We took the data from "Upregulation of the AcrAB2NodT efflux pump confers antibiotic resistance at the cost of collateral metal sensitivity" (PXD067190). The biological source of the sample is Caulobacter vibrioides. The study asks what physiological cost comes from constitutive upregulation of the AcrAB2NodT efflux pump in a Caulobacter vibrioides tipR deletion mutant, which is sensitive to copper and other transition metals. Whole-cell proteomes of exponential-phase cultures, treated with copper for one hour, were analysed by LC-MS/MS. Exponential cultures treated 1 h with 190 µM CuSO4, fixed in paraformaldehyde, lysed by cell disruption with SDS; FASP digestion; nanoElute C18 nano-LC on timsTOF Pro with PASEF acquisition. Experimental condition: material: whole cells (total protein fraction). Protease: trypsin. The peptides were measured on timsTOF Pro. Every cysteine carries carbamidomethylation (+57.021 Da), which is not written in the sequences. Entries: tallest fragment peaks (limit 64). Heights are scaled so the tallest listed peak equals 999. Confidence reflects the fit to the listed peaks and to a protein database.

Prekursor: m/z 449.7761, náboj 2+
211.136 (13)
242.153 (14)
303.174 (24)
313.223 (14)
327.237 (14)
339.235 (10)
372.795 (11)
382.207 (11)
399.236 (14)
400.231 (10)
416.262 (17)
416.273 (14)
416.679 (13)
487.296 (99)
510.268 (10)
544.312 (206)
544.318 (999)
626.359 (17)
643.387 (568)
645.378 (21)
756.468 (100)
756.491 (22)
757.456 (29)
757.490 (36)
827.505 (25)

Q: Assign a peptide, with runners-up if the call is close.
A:
  AALVGAIQR (0.99)

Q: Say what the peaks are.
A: y2 = 303.174; y3-NH3 = 399.236; y3 = 416.262; y4 = 487.296; y5 = 544.318; y6-NH3 = 626.359; y6 = 643.387; y7 = 756.468; y8 = 827.505